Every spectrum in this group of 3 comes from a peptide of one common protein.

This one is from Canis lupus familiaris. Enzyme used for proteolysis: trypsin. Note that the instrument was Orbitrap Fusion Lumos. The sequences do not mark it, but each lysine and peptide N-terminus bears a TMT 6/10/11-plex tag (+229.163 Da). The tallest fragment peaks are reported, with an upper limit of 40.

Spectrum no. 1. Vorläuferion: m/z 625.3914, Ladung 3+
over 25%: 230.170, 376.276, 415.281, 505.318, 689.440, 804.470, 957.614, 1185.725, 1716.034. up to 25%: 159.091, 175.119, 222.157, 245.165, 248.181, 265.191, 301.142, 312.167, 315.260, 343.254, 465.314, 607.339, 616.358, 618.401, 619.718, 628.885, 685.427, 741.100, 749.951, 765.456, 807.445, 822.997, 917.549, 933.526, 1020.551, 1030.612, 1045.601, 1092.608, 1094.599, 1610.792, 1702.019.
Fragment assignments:
376.28 → y1
505.32 → y2
618.40 → y3
689.44 → y4
804.47 → y5
917.55 → y6
1045.60 → y7
343.25 → b1
415.28 → b3 2+
957.61 → b4
1185.73 → b6
628.89 → b7 2+
685.43 → b8 2+
749.95 → b9 2+
315.26 → a1
619.72 → p-NH3 3+
230.17 → cleaved tag
Best match: LKEQLDALEK - 99%

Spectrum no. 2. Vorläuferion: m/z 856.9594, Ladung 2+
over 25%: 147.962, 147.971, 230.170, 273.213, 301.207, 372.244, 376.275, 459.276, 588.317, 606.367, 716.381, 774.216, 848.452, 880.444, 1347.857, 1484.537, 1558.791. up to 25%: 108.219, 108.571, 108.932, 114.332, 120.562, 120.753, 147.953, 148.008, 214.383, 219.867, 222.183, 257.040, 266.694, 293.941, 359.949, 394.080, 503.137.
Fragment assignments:
376.28 → y1
606.37 → y3
301.21 → b1
372.24 → b2
459.28 → b3
588.32 → b4
716.38 → b5
273.21 → a1
848.45 → p-NH3 2+
230.17 → cleaved tag
Best match: AASEQYIDTEK - 99%

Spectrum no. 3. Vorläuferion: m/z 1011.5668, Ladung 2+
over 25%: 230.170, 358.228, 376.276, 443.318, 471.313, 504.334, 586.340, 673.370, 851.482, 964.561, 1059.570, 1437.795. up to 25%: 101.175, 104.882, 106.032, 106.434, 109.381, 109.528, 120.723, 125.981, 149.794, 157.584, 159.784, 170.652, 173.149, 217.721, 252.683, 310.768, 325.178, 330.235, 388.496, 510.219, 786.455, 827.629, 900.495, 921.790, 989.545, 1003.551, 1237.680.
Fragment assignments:
376.28 → y1
504.33 → y2
851.48 → y5
964.56 → y6
358.23 → b1
471.31 → b2
586.34 → b3
673.37 → b4
786.46 → b5
900.50 → b6
330.24 → a1
443.32 → a2
230.17 → cleaved tag
Best match: QIDSINGTLPSYQK - 99%

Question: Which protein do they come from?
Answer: Intersectin 2 (ITSN2, A0A8C0RYE9).